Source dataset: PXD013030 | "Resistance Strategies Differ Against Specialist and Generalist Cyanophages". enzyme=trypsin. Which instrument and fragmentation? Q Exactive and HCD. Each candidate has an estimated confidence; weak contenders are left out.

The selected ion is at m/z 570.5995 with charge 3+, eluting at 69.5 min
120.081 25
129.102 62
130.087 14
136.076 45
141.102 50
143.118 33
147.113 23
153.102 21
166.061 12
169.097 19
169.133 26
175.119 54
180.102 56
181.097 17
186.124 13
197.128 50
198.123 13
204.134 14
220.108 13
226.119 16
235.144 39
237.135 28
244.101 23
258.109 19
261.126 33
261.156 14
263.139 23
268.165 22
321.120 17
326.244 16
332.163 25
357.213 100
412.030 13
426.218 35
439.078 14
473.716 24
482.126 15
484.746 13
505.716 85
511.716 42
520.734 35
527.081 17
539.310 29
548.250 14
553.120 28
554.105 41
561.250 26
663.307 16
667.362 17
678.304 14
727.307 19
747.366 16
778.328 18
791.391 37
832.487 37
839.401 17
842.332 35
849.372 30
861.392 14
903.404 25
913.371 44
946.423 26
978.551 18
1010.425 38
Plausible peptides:
  K(cam)YFSESDEQINHR - doubtful
  (cam)-KYFSESDEQINHR - doubtful
  KYFSESDE(cam)QINHR - doubtful
  KYFSESD(cam)EQINHR - doubtful
Too few site-determining ions to place the modification firmly.
Peak assignments (first sequence): 175.12 [y1], 136.08 [Y immonium], 426.22 [y3], 539.31 [y4], 120.08 [F immonium], 332.16 [b2-NH3], 667.36 [y5]